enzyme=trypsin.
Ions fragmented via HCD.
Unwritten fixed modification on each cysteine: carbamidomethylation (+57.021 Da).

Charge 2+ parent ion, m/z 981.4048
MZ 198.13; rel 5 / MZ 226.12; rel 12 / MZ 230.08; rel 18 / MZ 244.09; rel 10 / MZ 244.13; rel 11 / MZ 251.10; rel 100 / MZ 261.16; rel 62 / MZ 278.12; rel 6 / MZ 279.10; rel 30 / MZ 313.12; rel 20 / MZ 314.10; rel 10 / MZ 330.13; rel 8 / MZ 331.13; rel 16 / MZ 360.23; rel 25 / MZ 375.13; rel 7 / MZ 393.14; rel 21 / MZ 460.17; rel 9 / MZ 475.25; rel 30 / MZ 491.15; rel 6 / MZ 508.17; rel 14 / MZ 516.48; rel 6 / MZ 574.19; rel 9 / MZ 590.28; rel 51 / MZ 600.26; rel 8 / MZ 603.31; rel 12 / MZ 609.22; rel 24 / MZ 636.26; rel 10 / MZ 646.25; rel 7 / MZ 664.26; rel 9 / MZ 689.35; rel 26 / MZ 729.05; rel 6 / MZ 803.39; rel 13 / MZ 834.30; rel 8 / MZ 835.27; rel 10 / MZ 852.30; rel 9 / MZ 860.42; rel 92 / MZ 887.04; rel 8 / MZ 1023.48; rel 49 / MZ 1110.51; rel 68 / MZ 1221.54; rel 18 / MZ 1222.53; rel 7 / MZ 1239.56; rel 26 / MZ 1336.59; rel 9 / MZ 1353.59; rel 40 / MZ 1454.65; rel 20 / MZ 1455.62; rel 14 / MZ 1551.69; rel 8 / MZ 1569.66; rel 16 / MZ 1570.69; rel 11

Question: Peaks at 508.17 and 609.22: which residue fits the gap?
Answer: Gap 101.05: threonine (T), residue mass 101.05.

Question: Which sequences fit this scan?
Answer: {"DYNDTNESYGNVDDVNK": "almost certain"}

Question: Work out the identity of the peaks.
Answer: internal-ND at 230.08; internal-NE at 244.09; y2-17 at 244.13; a2 at 251.10; y2 at 261.16; internal-YN at 278.12; b2 at 279.10; internal-NDT-18 at 313.12; internal-VDD at 330.13; internal-NDT at 331.13; y3 at 360.23; b3-18 at 375.13; b3 at 393.14; y4 at 475.25; b4-17 at 491.15; b4 at 508.17; y5 at 590.28; b5 at 609.22; y6 at 689.35; y7 at 803.39; b7-18 at 834.30; b7-17 at 835.27; b7 at 852.30; y8 at 860.42; y9 at 1023.48; y10 at 1110.51; y11-18 at 1221.54; y11-17 at 1222.53; y11 at 1239.56; y12 at 1353.59; y13 at 1454.65; y14 at 1569.66

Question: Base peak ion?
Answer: m/z 251.10, ion a2, the first 2 residues (DY), charge 1+, minus CO.

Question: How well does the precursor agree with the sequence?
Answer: Taking 981.4034 as the calculated m/z, the error equals +1.4 ppm.